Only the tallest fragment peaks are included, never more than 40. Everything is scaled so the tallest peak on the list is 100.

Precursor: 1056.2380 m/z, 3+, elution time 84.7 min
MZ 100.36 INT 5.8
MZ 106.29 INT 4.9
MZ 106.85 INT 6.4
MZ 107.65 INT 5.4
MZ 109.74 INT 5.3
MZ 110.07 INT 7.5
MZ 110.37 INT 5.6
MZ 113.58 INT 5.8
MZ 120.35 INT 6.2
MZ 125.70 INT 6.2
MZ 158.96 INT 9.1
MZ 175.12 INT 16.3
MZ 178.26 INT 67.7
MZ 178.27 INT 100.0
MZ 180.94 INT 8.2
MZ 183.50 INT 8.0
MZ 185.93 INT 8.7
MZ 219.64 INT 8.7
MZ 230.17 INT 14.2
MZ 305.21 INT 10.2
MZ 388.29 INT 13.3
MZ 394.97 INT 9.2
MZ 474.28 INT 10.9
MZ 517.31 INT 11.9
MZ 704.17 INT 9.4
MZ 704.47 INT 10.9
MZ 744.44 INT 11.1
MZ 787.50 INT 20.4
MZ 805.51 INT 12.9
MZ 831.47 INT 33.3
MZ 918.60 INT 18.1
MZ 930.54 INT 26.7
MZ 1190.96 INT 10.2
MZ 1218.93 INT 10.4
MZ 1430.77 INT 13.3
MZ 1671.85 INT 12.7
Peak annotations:
- 831.47: y8
- 930.54: y9
- 787.50: b5-18
- 918.60: b6
- 175.12: y1
- 805.51: b5
- 517.31: y5
- 744.44: y7
- 704.47: b4
- 305.21: whole tag
Ranking: {"K(tmtpro)GTITIQDTGIGM(ox)TQEELVSNLGTIAR": 0.60, "(tmtpro)-KGTITIQDTGIGM(ox)TQEELVSNLGTIAR": 0.30}
Too few site-determining ions to place the modification firmly.
From protein: Heat shock protein 75 kDa, mitochondrial (Trap1, Q9CQN1)
Position in protein: 153-179
Taxon: Mus musculus
Precursor neutral mass: 3165.692 Da

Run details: Sample: Mus musculus. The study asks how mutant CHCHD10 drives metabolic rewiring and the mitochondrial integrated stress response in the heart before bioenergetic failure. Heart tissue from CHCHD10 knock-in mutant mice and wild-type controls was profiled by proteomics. Recorded for this sample: material: heart. The sample was digested using trypsin. Mass spectrometer: Orbitrap Fusion Lumos. Fragmentation method: HCD.